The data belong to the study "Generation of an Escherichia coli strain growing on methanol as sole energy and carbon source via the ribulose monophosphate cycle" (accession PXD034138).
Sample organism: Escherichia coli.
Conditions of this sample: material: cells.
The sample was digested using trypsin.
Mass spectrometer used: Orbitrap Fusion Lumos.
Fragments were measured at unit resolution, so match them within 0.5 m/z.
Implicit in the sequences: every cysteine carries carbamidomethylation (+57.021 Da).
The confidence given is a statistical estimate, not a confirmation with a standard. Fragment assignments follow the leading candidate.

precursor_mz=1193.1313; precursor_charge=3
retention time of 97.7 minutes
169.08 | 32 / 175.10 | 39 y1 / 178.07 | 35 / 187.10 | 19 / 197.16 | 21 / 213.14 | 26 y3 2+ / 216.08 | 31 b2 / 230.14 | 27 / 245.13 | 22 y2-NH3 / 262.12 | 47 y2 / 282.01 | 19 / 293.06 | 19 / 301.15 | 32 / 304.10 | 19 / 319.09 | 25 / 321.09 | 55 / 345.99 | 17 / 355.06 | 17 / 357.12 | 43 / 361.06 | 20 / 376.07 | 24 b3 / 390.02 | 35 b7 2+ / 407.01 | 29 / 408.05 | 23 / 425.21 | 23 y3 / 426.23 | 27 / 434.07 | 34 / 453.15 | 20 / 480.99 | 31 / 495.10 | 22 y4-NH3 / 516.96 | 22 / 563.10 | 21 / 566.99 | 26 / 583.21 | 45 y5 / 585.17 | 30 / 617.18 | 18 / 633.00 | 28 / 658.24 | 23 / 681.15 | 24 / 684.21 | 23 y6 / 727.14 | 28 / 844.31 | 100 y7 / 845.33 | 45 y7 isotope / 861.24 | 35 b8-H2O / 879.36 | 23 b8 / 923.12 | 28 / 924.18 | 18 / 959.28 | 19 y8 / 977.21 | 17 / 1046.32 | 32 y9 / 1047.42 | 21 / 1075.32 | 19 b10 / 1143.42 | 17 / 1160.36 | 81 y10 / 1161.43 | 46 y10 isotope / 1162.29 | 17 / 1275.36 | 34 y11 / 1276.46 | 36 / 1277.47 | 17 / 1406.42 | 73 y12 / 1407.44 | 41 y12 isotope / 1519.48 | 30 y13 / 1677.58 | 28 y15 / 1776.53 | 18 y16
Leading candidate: SKCSADETPVCCCMDVGTIMDNSDCTASYSR, 99%
Error: +0.6 ppm
Share of listed intensity explained: 50%
Backbone bonds with an ion: 19 of 30
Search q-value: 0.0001
Species: Escherichia coli
Precursor neutral mass: 3576.372 Da
Stretches of unproven order: S1-K2, S4-E7, P9-V10, C11-D15, G17-T18, A27-S28